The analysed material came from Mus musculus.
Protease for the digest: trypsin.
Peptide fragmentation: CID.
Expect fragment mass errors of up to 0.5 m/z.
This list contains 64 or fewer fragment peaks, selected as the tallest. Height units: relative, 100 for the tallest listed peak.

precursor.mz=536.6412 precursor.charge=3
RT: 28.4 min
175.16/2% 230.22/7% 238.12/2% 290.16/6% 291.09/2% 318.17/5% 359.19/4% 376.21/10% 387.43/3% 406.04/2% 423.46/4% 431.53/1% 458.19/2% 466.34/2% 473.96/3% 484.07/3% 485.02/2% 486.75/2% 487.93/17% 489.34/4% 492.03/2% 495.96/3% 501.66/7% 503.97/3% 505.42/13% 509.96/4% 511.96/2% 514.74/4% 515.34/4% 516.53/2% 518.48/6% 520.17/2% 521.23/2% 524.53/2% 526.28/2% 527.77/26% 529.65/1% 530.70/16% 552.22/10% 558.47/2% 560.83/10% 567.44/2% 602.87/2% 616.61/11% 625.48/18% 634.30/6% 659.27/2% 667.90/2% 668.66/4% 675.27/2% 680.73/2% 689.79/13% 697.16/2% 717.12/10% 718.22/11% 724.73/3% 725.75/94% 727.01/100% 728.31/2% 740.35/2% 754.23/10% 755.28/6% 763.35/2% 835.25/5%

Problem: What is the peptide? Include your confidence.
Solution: (tmt)-EEK(tmt)EEEK(tmt) (prob. 98%)

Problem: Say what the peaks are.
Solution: y1 (376.21), y2 (505.42), y3 (634.30), y4 (763.35), y5++ (560.83), y6++ (625.48), b4++ (487.93), precursor-H2O+++ (530.70)

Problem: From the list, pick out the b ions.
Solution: b4.

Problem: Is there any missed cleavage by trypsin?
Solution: Yes: after K3 (1 in all).

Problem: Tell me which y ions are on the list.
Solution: y1, y2, y3, y4, y5 and y6.

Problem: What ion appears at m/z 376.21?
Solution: Identity of m/z 376.21: y1 - the last residue (K), charge 1+.